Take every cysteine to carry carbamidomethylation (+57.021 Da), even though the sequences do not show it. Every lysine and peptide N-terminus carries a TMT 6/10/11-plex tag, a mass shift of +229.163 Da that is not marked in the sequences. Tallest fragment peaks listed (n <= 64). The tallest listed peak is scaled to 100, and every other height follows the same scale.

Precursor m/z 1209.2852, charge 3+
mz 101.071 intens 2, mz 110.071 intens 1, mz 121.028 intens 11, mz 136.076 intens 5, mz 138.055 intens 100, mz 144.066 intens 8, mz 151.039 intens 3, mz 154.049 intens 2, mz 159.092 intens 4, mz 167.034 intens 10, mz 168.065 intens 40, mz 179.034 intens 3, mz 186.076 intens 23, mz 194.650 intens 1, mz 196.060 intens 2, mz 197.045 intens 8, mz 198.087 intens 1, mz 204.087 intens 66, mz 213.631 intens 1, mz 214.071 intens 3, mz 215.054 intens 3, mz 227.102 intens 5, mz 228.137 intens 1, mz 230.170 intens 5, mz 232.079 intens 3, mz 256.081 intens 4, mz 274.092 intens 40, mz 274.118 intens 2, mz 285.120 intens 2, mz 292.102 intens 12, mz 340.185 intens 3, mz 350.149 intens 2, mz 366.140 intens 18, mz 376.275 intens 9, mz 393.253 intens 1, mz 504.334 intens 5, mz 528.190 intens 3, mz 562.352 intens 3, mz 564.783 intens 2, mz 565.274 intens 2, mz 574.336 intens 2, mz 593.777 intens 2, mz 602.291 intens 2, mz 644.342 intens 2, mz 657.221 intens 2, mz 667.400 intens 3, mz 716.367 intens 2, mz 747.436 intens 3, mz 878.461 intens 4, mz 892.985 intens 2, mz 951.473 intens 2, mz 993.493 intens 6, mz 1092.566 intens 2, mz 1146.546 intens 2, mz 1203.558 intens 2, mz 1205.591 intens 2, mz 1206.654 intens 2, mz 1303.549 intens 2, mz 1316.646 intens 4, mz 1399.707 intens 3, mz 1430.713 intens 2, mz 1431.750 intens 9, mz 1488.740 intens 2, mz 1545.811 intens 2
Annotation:
mz,ion
376.28,y1
562.35,y2
747.44,y4
878.46,y5
993.49,y6
1092.57,y7
1431.75,y10
716.37,y10^2
574.34,b4
1146.55,b9
1203.56,b10
1316.65,b11
101.07,immonium Q
136.08,immonium Y
159.09,immonium W
230.17,cleaved tag
First choice: GSLSSQNQDGILSQSWYIPELVN[Deamidated]MGQWK as its M+1 isotope - fairly confident
Modifications: deamidation on N23
Calculated mass: 3623.8336 Da
Protein: Complement C3 (C3, A0A8C0NYP3)
Location: 227-254
Protein's organism: Canis lupus
Neutral mass: 3624.834 Da (M+1 peak)

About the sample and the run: The origin of the sample is Canis lupus familiaris. Cerebrospinal fluid proteomes of healthy dogs, dogs with idiopathic epilepsy with or without antiepileptic medication, and dogs with seizures due to structural brain abnormalities were compared. Individual samples were TMT-labelled and multiplexed with a pooled internal standard. Experimental condition: material: cerebrospinal fluid. The digestion used trypsin. The experiment used Q Exactive Plus as its mass spectrometer.